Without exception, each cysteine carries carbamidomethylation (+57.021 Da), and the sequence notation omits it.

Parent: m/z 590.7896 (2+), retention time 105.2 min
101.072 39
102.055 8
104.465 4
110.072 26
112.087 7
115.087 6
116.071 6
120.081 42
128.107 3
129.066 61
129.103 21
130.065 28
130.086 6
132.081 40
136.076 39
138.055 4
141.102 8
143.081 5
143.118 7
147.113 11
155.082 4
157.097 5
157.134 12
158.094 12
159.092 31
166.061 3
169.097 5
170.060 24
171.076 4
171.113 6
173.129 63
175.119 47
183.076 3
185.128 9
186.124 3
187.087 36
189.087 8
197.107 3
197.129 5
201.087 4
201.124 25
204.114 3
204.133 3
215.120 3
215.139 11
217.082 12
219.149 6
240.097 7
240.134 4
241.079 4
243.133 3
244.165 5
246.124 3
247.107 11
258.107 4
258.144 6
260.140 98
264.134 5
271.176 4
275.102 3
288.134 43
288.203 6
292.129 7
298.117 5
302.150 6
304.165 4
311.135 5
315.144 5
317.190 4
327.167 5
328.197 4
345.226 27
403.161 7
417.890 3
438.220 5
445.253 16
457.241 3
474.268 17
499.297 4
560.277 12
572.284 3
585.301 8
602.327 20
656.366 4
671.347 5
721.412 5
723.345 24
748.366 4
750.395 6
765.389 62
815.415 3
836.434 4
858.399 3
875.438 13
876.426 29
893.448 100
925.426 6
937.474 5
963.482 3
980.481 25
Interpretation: TWQYQEGLR (very high, 99%)
PTMs: none
Chemical formula: C53H77N15O16
Calculated mass: 1179.5673 Da
Bond coverage: 7 of 8
Protein: DNA topoisomerase 4 subunit B (parE, A0ABR4RBA3)
Measured neutral mass: 1179.565 Da
Order not shown by the fragments: T1-W2
Interpreted peaks:
101.072: Imm-Q
102.055: Imm-E
112.087: Imm-R-NH3
136.076: Imm-Y
143.118: internal GL-CO
158.094: y1-NH3+
159.092: Imm-W
171.113: internal GL
175.119: y1+
240.097: internal QE-H2O
258.107: internal QE
260.140: a2+
264.134: internal QY-CO
271.176: y2-NH3+
288.134: b2+
288.203: y2+
292.129: internal QY
315.144: internal WQ
328.197: y3-NH3+
345.226: y3+
438.220: y7-H2O++
457.241: y4-NH3+
474.268: y4+
585.301: y5-NH3+
602.327: y5+
748.366: y6-NH3+
765.389: y6+
875.438: y7-H2O+
876.426: y7-NH3+
893.448: y7+
Probable co-eluting peptide: SLSGLYDQAAR, 2+, precursor 590.80. Ions: b2+ 201.124, y4+ 445.253, y5+ 560.277, y6+ 723.345, y9+ 980.481

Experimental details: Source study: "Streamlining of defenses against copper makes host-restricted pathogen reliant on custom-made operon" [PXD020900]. Taxon: Bordetella bronchiseptica. Conditions of this sample: material: cells; medium: Stainer-Scholte medium. Protease for the digest: trypsin. Acquisition was done on Q Exactive.